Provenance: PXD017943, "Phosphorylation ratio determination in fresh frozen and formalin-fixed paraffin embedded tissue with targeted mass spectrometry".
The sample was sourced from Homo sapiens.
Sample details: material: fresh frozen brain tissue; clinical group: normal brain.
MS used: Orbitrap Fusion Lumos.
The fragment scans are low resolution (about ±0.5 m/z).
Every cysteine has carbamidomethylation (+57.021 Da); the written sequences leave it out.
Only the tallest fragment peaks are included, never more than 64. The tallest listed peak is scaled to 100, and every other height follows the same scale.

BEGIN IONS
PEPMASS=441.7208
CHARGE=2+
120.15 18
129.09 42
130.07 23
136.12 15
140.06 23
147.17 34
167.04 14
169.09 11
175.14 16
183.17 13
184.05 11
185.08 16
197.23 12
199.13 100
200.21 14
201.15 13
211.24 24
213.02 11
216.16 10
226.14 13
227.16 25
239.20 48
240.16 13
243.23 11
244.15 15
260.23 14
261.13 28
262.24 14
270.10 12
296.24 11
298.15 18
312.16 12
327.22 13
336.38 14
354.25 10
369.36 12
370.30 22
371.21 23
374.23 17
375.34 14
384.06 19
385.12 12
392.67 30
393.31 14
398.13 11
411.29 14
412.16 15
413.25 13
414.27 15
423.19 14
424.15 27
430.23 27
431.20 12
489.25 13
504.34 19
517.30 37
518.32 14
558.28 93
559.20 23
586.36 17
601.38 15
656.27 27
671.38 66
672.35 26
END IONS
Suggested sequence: LIS[+79.9663]DINK (prob. 99%)
PTMs: phosphorylation on S3
Elemental formula: C35H64N9O15P
Intensity explained: 42%
Cleavages seen: 5 of 6
Neutral mass: 881.427 Da
Assigned peaks: 129.09 is y1-H2O, 147.17 is y1, 199.13 is a2, 227.16 is b2, 244.15 is y2-NH3, 261.13 is y2, 296.24 is b3-H3PO4, 374.23 is y3, 392.67 is prec-H3PO4 2+, 411.29 is b4-H3PO4, 489.25 is y4, 558.28 is y5-H3PO4, 559.20 is y5-H3PO4 M+1, 656.27 is y5, 671.38 is y6-H3PO4, 672.35 is y6-H3PO4 M+1